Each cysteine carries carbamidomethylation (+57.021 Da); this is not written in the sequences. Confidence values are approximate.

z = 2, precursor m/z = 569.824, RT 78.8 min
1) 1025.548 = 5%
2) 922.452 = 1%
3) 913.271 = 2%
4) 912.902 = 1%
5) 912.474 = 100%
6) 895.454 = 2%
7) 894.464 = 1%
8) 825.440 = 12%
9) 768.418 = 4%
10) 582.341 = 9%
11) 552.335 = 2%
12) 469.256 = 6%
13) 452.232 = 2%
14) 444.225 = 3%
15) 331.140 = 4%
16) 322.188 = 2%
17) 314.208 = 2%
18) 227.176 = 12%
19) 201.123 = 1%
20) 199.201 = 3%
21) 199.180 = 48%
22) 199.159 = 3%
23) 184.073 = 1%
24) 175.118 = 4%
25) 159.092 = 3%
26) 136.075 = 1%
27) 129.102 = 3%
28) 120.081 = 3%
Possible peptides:
1. LISGWLFFR (99%)
Calculated mass: 1137.6335 Da | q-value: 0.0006 | Precursor neutral mass: 1137.633 Da | Cleavage: one end was not made by the enzyme | Order not fixed by the main ion series: none
What each peak is: 912.474 [y7], 199.180 [a2], 227.176 [b2], 825.440 [y6], 582.341 [y4], 469.256 [y3], 768.418 [y5], 331.140 [SGW internal], 175.118 [y1], 120.081 [immonium F], 159.092 [immonium W], 444.225 [ISGW internal], 322.188 [y2], 895.454 [y7-NH3], 314.208 [b3], 452.232 [y3-NH3], 894.464 [y7-H2O], 201.123 [IS internal]

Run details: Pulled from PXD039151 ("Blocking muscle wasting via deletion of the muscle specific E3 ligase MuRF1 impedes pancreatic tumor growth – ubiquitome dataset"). Organism of origin: Mus musculus. The study asks whether the muscle-specific E3 ubiquitin ligase MuRF1 is required for muscle wasting caused by pancreatic cancer. Wild-type and MuRF1 knockout mice received orthotopic KPC pancreatic tumor cells or saline (sham), and tibialis anterior muscles were collected over tumor progression. This dataset covers the ubiquitinome, measured on pooled muscle samples per group. Sample conditions: material: tibialis anterior muscle (pooled); extract: diGly (K-ε-GG) ubiquitin remnant peptide enrichment. The protein sample was treated with trypsin for digestion. The spectra come from Orbitrap Fusion Lumos, and fragmentation was by HCD.